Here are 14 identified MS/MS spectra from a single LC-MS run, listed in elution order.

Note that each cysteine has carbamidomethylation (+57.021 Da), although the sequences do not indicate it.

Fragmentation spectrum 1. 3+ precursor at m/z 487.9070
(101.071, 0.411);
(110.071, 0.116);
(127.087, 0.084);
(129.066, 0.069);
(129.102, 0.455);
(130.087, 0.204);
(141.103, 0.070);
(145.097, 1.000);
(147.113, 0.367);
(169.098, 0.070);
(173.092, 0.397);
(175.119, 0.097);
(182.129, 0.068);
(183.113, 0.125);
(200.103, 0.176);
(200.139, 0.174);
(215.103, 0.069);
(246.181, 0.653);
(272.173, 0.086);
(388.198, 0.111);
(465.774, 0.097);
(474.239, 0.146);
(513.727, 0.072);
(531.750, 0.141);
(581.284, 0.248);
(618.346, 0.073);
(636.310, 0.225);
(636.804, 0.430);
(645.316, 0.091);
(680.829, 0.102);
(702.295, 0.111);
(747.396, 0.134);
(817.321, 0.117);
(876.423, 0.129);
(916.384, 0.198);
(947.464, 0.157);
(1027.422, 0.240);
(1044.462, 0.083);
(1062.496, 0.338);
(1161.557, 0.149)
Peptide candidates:
  TAQVDAEEKEDVK	0.99
Modifications: none; Chemical formula: C60H100N16O26; Calculated mass: 1460.6995 Da
Peak identities:
a2	145.097
y2	246.181
y1-H2O	129.102
y11-NH3 2+	636.804
imm Q	101.071
b2	173.092
y1	147.113
y9	1062.496
y10 2+	581.284
y11-H2O 2+	636.310
y1-NH3	130.087
int(AQ)	200.103
y8	947.464
y10	1161.557
y8 2+	474.239
y9 2+	531.750
y6	747.396
y7	876.423
y12 2+	680.829
y11 2+	645.316
y5	618.346
int(VD)	215.103

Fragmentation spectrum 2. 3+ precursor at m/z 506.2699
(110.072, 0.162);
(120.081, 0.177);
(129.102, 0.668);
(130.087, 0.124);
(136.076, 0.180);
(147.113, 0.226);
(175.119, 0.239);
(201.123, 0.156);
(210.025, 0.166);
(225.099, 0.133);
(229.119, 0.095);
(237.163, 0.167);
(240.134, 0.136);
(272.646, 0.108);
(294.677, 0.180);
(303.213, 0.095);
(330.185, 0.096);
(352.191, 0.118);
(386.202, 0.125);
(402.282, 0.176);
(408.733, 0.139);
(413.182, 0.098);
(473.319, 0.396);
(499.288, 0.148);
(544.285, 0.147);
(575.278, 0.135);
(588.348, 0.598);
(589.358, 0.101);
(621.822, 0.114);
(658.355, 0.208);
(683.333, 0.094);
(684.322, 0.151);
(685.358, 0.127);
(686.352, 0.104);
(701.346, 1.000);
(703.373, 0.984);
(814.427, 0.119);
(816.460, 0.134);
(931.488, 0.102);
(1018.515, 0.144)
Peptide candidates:
  KEQISDIDDAVRK	0.99
Modifications: none; Chemical formula: C63H109N19O24; Calculated mass: 1515.7893 Da
Peak identities:
b6	701.346
y6	703.373
y1-H2O	129.102
y5	588.348
y4	473.319
y1	147.113
y5 2+	294.677
y3	402.282
y4 2+	237.163
int(IS)	201.123
b6-NH3	684.322
b4	499.288
y9	1018.515
y7 2+	408.733
b2-H2O	240.134
y7	816.460
y6-H2O	685.358
b3	386.202
y1-NH3	130.087
b7	814.427
y6 2+	352.191
y11-NH3 2+	621.822
y6-NH3	686.352
y8	931.488
y2	303.213
int(DI)	229.119
b6-H2O	683.333

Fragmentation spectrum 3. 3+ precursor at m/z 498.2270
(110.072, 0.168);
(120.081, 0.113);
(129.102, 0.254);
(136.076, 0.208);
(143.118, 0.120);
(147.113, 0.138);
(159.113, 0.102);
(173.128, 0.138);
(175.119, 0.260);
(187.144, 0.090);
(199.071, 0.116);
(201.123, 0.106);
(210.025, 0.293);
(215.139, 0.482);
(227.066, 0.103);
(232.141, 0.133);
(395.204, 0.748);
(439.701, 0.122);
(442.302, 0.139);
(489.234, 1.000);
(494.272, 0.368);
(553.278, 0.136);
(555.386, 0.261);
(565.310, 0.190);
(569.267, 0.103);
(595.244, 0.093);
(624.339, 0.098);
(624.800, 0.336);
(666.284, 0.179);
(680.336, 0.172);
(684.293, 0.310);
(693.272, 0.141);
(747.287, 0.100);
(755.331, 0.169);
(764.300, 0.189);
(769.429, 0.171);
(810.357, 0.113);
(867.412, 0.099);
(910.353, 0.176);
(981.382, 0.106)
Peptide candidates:
  EDPRDAEDAVYGR	0.99
Modifications: none; Chemical formula: C61H93N19O25; Calculated mass: 1491.6590 Da
Peak identities:
y3	395.204
y4	494.272
y11 2+	624.800
b6	684.293
y1	175.119
imm Y	136.076
y5	565.310
b6-H2O	666.284
b8-H2O	910.353
y6	680.336
y2	232.141
b9-H2O	981.382
b2-H2O	227.066
int(PRDAE)	569.267
b5-H2O	595.244

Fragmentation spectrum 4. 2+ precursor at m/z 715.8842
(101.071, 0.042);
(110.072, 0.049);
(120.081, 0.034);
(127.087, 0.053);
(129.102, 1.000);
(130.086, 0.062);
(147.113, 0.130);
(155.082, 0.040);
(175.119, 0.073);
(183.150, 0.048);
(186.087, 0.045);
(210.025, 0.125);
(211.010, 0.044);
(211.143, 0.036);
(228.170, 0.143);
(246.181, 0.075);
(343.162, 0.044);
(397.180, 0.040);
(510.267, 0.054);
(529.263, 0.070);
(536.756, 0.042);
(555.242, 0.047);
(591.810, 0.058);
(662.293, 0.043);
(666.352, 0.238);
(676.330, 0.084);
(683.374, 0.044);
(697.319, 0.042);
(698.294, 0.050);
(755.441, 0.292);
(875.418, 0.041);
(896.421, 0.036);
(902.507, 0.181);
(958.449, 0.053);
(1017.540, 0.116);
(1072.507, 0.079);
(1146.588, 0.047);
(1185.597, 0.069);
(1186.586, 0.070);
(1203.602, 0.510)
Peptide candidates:
  VKGEDFPANNIVK	0.99
Modifications: none; Chemical formula: C64H103N17O20; Calculated mass: 1429.7565 Da
Peak identities:
y1-H2O	129.102
y11	1203.602
y7	755.441
y12 2+	666.352
y8	902.507
b2	228.170
y1	147.113
y9	1017.540
b6	676.330
b10	1072.507
y2	246.181
b5	529.263
y11-NH3	1186.586
b11	1185.597
y1-NH3	130.086
int(PANNI)	510.267
y10	1146.588
int(AN)	186.087
b10 2+	536.756
b2-NH3	211.143
imm F	120.081

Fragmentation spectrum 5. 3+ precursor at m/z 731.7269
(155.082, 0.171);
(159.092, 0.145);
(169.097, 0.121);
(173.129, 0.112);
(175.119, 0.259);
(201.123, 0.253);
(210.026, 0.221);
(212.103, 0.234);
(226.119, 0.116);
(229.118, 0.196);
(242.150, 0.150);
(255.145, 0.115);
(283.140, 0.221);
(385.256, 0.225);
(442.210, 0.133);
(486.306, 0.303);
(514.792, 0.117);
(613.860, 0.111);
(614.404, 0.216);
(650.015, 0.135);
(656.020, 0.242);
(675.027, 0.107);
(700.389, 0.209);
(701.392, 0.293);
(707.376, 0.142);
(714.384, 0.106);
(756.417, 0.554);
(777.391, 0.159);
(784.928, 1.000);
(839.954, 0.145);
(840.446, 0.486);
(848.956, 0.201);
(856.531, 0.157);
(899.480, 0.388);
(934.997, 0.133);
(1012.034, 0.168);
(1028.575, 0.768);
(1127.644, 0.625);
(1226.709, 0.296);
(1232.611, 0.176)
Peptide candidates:
  IGGPATQGPGMVVGDELKTPIR	0.99
Modifications: none; Chemical formula: C95H161N27O30S; Calculated mass: 2192.1623 Da
Peak identities:
y15 2+	784.928
y9	1028.575
y10	1127.644
y14 2+	756.417
y16-NH3 2+	840.446
y17 2+	899.480
y4	486.306
y11	1226.709
y1	175.119
y19 3+	656.020
int(GGP)	212.103
y3	385.256
int(QGP)	283.140
y5	614.404
y16 2+	848.956
int(GP)	155.082
y20 2+	1012.034
y7	856.531
y16-H2O 2+	839.954
y18 2+	934.997
int(PA)	169.097
y9 2+	514.792
int(GPA)	226.119
y11 2+	613.860
y20 3+	675.027

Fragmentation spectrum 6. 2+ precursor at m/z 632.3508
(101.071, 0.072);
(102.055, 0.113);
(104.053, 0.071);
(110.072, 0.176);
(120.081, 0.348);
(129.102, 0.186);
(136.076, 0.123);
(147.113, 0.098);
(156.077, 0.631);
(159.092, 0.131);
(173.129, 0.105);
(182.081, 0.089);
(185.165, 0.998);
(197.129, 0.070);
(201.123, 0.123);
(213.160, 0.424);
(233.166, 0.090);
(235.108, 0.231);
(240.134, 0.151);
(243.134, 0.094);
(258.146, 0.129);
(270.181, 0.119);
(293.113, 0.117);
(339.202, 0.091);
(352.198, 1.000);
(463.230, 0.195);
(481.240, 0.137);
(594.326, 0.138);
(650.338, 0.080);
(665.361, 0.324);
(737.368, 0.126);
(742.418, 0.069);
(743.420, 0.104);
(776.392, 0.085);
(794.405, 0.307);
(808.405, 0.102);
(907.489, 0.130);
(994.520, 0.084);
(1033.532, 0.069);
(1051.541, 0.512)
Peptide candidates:
  VLGSLEALEPVH	0.99
Modifications: none; Chemical formula: C57H94N14O18; Calculated mass: 1262.6871 Da
Peak identities:
y3	352.198
a2	185.165
y1	156.077
y10	1051.541
b2	213.160
y6	665.361
y7	794.405
y4-H2O	463.230
imm H	110.072
int(LGS-H2O)	240.134
y5	594.326
y4	481.240
y8	907.489
int(LGS)	258.146
int(SL)	201.123
b3	270.181
imm E	102.055
int(SL-CO)	173.129
int(LE)	243.134
b4-H2O	339.202
y7-H2O	776.392
y9	994.520
int(PV)	197.129
y10-H2O	1033.532

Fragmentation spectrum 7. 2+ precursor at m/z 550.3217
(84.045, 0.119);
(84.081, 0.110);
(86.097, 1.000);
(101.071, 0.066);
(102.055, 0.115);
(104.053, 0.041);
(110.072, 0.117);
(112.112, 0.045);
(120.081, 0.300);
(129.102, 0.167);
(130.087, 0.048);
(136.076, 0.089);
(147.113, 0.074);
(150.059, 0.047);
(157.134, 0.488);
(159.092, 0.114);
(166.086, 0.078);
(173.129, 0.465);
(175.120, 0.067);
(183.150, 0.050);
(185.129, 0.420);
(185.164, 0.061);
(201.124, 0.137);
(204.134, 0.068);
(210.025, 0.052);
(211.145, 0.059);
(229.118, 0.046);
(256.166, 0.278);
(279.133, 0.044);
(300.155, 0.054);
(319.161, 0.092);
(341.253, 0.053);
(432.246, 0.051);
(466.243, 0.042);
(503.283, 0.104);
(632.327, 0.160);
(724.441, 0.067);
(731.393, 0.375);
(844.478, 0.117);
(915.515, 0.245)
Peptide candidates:
  ALAIVEALN[+0.9840]GK	0.99
Modifications: deamidation on N9; Chemical formula: C49H86N12O16; Calculated mass: 1098.6285 Da
Peak identities:
imm L/I	86.097
a2	157.134
b2	185.129
y7	731.393
b3	256.166
y9	915.515
y1-H2O	129.102
y6	632.327
int(VE-CO)	201.124
imm E-H2O	84.045
y8	844.478
imm E	102.055
imm K-NH3	84.081
y5	503.283
y3	319.161
y1	147.113
y2	204.134
int(VEA)	300.155
y4	432.246
y1-NH3	130.087
int(VE)	229.118

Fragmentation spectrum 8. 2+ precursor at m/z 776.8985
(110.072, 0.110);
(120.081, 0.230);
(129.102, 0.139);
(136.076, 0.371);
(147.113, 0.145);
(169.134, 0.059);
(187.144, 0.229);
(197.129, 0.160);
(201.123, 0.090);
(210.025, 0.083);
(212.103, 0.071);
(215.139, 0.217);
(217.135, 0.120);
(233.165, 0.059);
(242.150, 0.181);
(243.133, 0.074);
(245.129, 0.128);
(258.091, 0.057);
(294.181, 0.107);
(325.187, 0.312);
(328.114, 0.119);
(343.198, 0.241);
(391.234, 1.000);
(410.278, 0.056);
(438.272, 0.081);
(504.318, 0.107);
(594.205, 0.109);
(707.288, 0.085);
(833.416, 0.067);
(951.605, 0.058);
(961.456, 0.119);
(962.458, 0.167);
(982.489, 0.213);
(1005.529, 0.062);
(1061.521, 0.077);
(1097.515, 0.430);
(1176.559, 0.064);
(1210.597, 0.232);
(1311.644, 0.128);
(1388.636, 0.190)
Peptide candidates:
  GALTIDGEEYIPFK	0.99
Modifications: none; Chemical formula: C72H109N15O23; Calculated mass: 1551.7821 Da
Peak identities:
y3	391.234
y9	1097.515
imm Y	136.076
b4-H2O	325.187
b4	343.198
y10	1210.597
imm F	120.081
int(LT-CO)	187.144
int(LT)	215.139
y8	982.489
b3	242.150
int(LT-H2O)	197.129
y1	147.113
y1-H2O	129.102
y11	1311.644
int(PF)	245.129
int(PF-CO)	217.135
y2	294.181
y4	504.318
b5-H2O	438.272

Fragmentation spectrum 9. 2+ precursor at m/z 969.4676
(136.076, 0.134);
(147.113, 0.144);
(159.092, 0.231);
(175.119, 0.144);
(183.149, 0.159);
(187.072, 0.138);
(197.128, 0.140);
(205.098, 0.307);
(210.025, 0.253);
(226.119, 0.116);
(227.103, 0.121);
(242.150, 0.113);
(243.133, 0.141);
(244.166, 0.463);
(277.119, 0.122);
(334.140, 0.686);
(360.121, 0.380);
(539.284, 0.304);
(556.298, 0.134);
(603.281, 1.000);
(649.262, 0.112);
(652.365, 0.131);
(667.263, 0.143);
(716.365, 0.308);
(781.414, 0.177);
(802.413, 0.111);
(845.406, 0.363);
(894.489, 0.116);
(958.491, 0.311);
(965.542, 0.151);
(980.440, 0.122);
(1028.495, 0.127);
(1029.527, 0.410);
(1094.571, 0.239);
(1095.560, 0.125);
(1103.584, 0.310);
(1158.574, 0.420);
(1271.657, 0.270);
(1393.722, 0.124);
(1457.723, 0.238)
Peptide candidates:
  FGEFGEIEAIELPM[+15.9949]DPK	0.99
Modifications: oxidation on M14; Chemical formula: C88H132N18O29S; Calculated mass: 1936.9128 Da
Peak identities:
y5	603.281
b3	334.140
y2	244.166
y10	1158.574
y9	1029.527
int(PM[+15.9949]D)	360.121
y7	845.406
y8	958.491
y6	716.365
b2	205.098
y5-CH4SO	539.284
y11	1271.657
y10-CH4SO	1094.571
y13	1457.723
y7-CH4SO	781.414
y1	147.113
int(EI)	243.133
int(GE)	187.072
y6-CH4SO	652.365
y13-CH4SO	1393.722
int(EF)	277.119
b9	980.440
y8-CH4SO	894.489
b6-H2O	649.262

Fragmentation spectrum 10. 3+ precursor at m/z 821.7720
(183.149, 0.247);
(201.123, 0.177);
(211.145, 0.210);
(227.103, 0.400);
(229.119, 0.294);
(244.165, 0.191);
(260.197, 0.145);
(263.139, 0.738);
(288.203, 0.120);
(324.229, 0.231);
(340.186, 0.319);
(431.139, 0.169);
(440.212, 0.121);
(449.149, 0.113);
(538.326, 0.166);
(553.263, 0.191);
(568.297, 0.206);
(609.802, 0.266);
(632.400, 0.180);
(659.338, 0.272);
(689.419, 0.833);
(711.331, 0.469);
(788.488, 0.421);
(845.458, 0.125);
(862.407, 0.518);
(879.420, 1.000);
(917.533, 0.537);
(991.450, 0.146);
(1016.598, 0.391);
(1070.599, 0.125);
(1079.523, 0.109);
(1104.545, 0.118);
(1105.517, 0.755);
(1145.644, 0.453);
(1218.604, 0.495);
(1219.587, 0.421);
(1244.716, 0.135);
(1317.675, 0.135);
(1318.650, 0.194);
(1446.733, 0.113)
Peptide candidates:
  VPGEAEQPAPELVEVEVGSTALLK via the M+1 peak	0.90
Modifications: none; Chemical formula: C109H180N26O38; Calculated mass: 2461.2952 Da
Peak identities:
b9	879.420
y7	689.419
b11	1105.517
y9	917.533
b12	1218.604
b7	711.331
y11	1145.644
y8	788.488
int(PE)	227.103
y10	1016.598
int(PEL)	340.186
int(VE)	229.119
int(PELVE)	568.297
y6	632.400
int(VE-CO)	201.123
y2	260.197
b13	1317.675
y12	1244.716

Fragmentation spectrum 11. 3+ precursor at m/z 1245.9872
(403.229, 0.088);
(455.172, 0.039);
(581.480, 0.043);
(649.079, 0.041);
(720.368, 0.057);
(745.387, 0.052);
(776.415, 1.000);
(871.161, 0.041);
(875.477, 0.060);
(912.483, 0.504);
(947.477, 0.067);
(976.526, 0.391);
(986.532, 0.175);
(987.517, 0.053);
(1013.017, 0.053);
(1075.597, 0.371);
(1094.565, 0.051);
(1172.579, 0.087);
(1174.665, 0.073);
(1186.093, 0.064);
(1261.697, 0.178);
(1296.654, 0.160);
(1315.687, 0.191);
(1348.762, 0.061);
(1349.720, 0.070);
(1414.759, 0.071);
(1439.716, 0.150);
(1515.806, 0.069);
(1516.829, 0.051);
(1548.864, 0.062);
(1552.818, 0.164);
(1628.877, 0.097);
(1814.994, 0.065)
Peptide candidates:
  NSGALTSGVHTFPAVLQSSGLYSLSSVVTVPSSSLGTK	0.90
Modifications: none; Chemical formula: C164H267N43O56; Calculated mass: 3734.9367 Da
Peak identities:
y8	776.415
y10	976.526
y11	1075.597
y13	1261.697
b16	1552.818
b15	1439.716
b12	1172.579
y12	1174.665
y30-H2O 2+	1515.806
b20-H2O 2+	947.477
b24-NH3 2+	1186.093
y16	1548.864
y9	875.477
b15 2+	720.368
b21 2+	1013.017
b22 2+	1094.565

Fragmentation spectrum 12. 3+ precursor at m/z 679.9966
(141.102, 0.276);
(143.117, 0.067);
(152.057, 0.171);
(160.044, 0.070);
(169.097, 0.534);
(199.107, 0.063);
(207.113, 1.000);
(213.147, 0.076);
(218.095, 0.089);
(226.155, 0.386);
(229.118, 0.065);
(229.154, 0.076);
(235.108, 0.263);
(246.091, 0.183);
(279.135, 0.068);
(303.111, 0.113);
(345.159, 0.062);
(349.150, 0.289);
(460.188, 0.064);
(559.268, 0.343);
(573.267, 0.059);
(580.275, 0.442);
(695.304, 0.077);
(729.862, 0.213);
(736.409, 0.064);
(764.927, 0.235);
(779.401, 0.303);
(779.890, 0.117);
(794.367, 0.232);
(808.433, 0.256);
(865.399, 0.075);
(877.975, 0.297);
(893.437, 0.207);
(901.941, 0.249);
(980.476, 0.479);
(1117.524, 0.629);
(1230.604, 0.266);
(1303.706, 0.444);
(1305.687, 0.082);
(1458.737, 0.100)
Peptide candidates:
  AYNMVDIIHSVVDEREF via the M+1 peak	0.90
Modifications: none; Chemical formula: C90H137N23O29S; Calculated mass: 2035.9673 Da
Peak identities:
a2	207.113
y9	1117.524
y8	980.476
y4	580.275
y9 2+	559.268
y13 2+	779.401
b3	349.150
y10	1230.604
b2	235.108
y15 2+	901.941
y6	794.367
y12 2+	729.862
y7	893.437
int(NM)	246.091
y12	1458.737
int(NM-CO)	218.095
y5	695.304
int(DI)	229.118
int(NMVD)	460.188
int(NMV)	345.159

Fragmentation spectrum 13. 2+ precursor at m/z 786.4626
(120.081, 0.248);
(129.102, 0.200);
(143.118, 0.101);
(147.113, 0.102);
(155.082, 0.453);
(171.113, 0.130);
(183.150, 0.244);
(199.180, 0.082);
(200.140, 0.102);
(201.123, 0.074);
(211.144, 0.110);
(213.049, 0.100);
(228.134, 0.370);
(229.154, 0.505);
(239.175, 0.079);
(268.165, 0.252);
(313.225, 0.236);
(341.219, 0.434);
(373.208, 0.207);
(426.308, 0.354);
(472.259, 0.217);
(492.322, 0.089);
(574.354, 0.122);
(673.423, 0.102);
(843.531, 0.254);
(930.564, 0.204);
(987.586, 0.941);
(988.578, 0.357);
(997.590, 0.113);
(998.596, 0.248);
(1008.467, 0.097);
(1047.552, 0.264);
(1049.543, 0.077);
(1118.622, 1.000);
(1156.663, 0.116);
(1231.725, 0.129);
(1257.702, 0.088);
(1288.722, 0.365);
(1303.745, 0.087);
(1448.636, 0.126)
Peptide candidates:
  LGLGLMGSGIVSNLLK	0.99
Modifications: none; Chemical formula: C70H126N18O20S; Calculated mass: 1570.9116 Da
Peak identities:
y11	1118.622
y10	987.586
b4	341.219
int(NL)	228.134
y13	1288.722
y8	843.531
a4	313.225
y9	930.564
y1-H2O	129.102
b2	171.113
y12	1231.725
y5	574.354
y1	147.113
y6	673.423
int(NL-CO)	200.140
a2	143.118

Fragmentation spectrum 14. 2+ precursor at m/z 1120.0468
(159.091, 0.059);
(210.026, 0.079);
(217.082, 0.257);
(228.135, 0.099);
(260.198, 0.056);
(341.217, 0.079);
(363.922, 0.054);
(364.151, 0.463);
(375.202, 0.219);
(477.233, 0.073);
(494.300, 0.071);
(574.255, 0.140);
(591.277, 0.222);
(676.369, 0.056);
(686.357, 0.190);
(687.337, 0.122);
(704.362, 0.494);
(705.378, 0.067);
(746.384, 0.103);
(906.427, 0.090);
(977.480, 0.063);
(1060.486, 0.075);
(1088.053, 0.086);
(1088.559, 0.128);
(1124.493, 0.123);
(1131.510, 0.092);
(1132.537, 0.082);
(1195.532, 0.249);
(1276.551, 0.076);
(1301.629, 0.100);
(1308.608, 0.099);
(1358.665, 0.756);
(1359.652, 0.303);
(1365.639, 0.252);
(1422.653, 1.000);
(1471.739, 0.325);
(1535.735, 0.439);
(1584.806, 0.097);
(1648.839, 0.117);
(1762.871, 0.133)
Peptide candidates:
  SEFLNLIGGLAM[+15.9949]ACHDSFLK	0.99
Modifications: oxidation on M12; Chemical formula: C99H155N25O30S2; Calculated mass: 2238.0813 Da
Peak identities:
y13	1422.653
b6	704.362
b3	364.151
y14	1535.735
y14-CH4SO	1471.739
b2	217.082
y12	1365.639
y10	1195.532
b5	591.277
int(FLN)	375.202
b6-H2O	686.357
b5-NH3	574.255
y16	1762.871
parent-CH4SO 2+ isotope	1088.559
y9	1124.493
b6-NH3	687.337
y15	1648.839
y6	746.384
y12-CH4SO	1301.629
int(LN)	228.135
y11	1308.608
y7	906.427
parent-CH4SO 2+	1088.053
int(LNL)	341.217
y9-CH4SO	1060.486
b4	477.233
y4	494.300
y2	260.198
a6	676.369

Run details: The material is from Homo sapiens. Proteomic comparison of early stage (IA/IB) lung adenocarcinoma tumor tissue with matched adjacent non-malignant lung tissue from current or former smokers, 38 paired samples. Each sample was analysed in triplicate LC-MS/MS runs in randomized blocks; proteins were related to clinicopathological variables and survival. Recorded for this sample: material: lung tissue; clinical group: lung adenocarcinoma tumor; method: nanoLC-MS/MS, Q Exactive Plus, data-dependent, label-free. Spectra were acquired by HCD fragmentation.